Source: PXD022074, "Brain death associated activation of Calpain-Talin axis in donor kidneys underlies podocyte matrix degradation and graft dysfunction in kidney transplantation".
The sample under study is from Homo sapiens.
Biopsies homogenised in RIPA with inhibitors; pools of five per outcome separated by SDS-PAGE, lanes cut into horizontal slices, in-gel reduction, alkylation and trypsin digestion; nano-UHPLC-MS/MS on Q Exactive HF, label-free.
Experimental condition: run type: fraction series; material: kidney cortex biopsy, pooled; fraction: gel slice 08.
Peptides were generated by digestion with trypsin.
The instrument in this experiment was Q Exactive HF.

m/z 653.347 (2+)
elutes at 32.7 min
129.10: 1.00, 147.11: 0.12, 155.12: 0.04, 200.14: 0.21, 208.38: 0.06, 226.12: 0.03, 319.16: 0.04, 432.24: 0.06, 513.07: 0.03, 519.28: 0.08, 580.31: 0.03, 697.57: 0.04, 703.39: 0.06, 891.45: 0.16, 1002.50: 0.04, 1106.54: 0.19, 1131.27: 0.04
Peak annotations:
- 147.11: y1
- 319.16: y3
- 432.24: y4
- 519.28: y5
- 703.39: y7
- 891.45: y9
- 1106.54: y11
- 200.14: b2
- 129.10: y1-18
- 1002.50: y10-17
Likeliest peptide: AKSQGMALSLGDK
ID confidence: almost certain, 99%
Molecular formula: C54H96N16O19S
Explained intensity: 88%
Protein's organism: Homo sapiens
Neutral mass: 1304.679 Da
Order not shown by the fragments: A1-K2, S3-Q4, G5-M6, A7-L8, G11-D12